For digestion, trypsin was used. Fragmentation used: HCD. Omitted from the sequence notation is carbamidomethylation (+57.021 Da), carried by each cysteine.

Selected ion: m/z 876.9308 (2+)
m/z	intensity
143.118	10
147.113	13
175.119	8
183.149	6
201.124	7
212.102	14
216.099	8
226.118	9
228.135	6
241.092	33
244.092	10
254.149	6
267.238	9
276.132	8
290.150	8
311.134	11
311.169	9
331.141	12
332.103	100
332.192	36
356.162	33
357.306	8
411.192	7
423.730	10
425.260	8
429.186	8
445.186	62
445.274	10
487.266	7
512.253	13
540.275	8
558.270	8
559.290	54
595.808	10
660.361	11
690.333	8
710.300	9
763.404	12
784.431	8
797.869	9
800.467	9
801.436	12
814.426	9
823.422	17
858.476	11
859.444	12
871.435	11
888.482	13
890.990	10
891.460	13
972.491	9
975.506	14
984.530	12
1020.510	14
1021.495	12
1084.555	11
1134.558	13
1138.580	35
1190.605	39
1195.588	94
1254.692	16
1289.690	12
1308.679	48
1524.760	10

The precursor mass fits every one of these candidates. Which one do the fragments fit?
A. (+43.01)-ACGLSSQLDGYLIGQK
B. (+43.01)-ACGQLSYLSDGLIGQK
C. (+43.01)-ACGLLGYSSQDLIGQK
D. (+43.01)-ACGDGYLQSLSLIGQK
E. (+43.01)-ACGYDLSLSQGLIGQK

Option C. In terms of matched b and y ions, the counts are 6 for A, 4 for B, 12 for C, 4 for D and 4 for E.

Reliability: 99%
Annotation:
147.113  y1
332.192  y3
445.274  y4
801.436  y7
888.482  y8
975.506  y9
1138.580  y10
1195.588  y11
1308.679  y12
332.103  b3
445.186  b4
558.270  b5
784.431  y7-NH3
871.435  y8-NH3
216.099  int(SQ)
244.092  int(QD)
331.141  int(CGL)